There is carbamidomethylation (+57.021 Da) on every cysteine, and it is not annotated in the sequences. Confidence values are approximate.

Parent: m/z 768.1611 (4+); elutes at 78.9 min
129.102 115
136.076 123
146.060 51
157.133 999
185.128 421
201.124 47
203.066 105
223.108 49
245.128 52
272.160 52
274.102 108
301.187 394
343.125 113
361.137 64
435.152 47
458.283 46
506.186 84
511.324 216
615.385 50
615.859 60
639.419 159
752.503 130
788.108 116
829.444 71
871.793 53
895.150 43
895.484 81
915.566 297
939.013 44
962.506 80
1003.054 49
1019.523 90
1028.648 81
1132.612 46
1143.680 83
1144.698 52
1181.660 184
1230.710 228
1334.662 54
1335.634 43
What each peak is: 301.19 y3 +PGK, 511.32 y5 +PL, 639.42 y6 +K, 752.50 y7 +L, 915.57 y8 +Y, 458.28 y8++, 1028.65 y9 +I, 1143.68 y10 +D, 1230.71 y11 +S, 615.86 y11++, 939.01 y16++, 1003.05 y17++ +K, 1181.66 y20++ +PFI, 788.11 y20+++, 895.15 y23+++ +ASY, 962.51 y25+++ +SD, 185.13 b2 +AL, 272.16 b3 +S, 129.10 y1-H2O, 157.13 a2, 201.12 internal-LS, 203.07 internal-SD, 245.13 internal-PF, 274.10 internal-SDA, 361.14 internal-SDAS, 136.08 imm Y, 895.48 y23+++ 13C
Putative IDs:
1. ALSDASYPFIKDIDW(+3.99)LSDIYLKPLPGK: 80%

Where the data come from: Protease: trypsin. Spectra were acquired by HCD fragmentation.